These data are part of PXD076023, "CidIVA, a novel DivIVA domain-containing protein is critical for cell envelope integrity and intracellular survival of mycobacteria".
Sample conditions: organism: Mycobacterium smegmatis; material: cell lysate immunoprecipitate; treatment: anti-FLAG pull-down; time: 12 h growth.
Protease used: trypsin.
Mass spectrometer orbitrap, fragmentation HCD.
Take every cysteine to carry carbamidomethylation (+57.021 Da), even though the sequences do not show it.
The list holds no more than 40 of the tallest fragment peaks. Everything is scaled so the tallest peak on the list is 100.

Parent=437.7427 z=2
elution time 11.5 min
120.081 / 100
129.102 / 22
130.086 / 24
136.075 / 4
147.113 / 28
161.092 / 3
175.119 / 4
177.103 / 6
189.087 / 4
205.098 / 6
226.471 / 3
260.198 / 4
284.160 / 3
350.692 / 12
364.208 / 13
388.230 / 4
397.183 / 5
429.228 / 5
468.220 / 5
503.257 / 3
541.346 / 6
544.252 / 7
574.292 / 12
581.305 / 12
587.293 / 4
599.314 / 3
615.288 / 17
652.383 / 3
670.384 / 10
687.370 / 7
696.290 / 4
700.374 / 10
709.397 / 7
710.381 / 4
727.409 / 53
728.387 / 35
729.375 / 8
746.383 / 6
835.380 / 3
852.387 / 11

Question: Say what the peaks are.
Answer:
y1: 147.113
y1-NH3: 130.086
y1-H2O: 129.102
b5: 615.288
b4: 544.252
y6: 746.383
prec-NH3++: 429.228
a5: 587.293
y2: 260.198

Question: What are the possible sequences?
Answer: KDWNAIK - 90%

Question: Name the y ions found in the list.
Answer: y1, y2 and y6.

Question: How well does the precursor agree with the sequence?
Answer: Calculated m/z 437.7427 implies an error of 0.0 ppm.